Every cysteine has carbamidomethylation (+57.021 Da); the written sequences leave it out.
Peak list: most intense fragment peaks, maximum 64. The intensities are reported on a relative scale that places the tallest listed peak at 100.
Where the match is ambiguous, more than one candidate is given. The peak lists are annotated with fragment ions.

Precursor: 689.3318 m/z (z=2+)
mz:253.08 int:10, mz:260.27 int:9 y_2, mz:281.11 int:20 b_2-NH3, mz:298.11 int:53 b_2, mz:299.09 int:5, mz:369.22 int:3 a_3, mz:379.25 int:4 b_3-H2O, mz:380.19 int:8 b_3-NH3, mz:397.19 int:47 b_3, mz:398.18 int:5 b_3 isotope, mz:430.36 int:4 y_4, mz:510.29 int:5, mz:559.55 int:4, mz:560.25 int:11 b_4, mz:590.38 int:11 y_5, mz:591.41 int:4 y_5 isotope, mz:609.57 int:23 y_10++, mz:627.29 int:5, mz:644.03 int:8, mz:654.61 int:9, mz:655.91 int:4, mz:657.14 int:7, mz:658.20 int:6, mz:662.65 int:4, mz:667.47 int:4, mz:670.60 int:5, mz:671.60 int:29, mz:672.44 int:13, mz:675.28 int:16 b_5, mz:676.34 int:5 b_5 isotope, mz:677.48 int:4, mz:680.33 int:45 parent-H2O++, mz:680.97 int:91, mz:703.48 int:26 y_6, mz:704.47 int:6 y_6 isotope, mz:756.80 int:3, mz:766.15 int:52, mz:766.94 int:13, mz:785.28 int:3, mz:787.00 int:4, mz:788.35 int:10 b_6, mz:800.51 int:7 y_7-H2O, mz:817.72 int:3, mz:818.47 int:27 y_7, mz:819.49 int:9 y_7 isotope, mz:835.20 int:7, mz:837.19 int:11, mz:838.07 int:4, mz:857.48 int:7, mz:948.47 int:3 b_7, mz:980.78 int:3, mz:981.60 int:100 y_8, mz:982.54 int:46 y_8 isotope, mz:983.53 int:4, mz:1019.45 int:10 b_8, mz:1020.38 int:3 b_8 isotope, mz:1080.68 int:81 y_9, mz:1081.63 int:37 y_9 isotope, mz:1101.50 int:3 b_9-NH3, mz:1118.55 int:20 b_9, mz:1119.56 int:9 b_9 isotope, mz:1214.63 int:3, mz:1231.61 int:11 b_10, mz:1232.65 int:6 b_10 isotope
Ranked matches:
- CHVYDICAVLK (0.99)
Modified residues: only the fixed ones | Elemental formula: C60H96N16O17S2 | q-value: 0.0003 | Precursor neutral mass: 1376.649 Da | Order not fixed by the main ion series: none

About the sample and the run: The origin of the sample is Chlamydomonas reinhardtii. Experimental condition: run type: fraction series; strain: UTEX 2337 (cell wall-less); material: whole cells; extract: nuclear extract (CelLytic PN kit); method: size exclusion fractionation (BioSep-SEC-s4000), Orbitrap Fusion; fraction: 34. The sample was digested using trypsin. Fragments were measured at unit resolution, so match them within 0.5 m/z.